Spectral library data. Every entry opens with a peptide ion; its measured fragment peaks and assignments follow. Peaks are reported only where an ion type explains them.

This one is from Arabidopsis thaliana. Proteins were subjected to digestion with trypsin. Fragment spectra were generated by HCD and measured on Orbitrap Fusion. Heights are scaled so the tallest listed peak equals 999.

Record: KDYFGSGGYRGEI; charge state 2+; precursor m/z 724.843
- 101.107=36 a1
- 120.080=43 Imm-F
- 136.075=76 Imm-Y
- 226.118=171 b2-H2O
- 227.101=75 b2-NH3
- 244.128=208 b2
- 251.102=36 internal DY-CO
- 279.096=48 internal DY
- 389.181=85 b3-H2O
- 390.166=66 b3-NH3
- 407.192=192 b3
- 526.266=85 a4
- 536.248=40 b4-H2O
- 554.261=90 b4
- 566.264=38 b10++
- 659.295=95 b12++
- 694.349=51 y6
- 715.838=115 p-H2O++
- 716.329=110 p-NH3++
- 751.372=191 y7
- 838.404=252 y8
- 895.425=999 y9
- 1042.493=673 y10
- 1205.555=535 y11
- 1320.583=543 y12
Certainty: confident

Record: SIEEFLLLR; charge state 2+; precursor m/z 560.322
- 86.097=196 Imm-L/I
- 120.082=91 Imm-F
- 173.131=999 a2
- 175.122=114 y1
- 201.126=233 b2
- 271.183=35 y2-NH3
- 288.207=90 y2
- 330.169=61 b3
- 401.294=98 y3
- 514.380=141 y4
- 661.449=262 y5
- 790.495=319 y6
- 901.527=74 y7-H2O
- 919.540=840 y7
Certainty: confident

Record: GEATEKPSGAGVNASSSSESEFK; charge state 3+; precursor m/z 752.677
- 129.102=380 y1-H2O
- 158.093=125 internal NA-CO
- 159.076=206 a2
- 186.087=208 internal NA
- 187.071=323 b2
- 258.108=122 b3
- 294.181=348 y2
- 469.241=166 internal PSGAGV
- 510.253=185 y4
- 635.306=153 b14++
- 639.291=146 y5
- 726.334=312 y6
- 813.361=345 y7
- 900.396=686 y8
- 985.456=782 b11
- 987.427=999 y9
- 1058.472=378 y10
- 1084.532=298 b12
- 1172.507=532 y11
Certainty: confident

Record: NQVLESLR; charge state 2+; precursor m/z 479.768
- 86.096=264 Imm-L/I
- 87.055=152 a1
- 175.119=151 y1
- 226.082=257 b2-NH3
- 243.109=603 b2
- 288.206=77 y2
- 342.175=106 b3
- 375.235=261 y3
- 413.744=111 y7-H2O++
- 486.262=97 y4-H2O
- 504.278=445 y4
- 617.363=999 y5
- 716.429=845 y6
Certainty: confident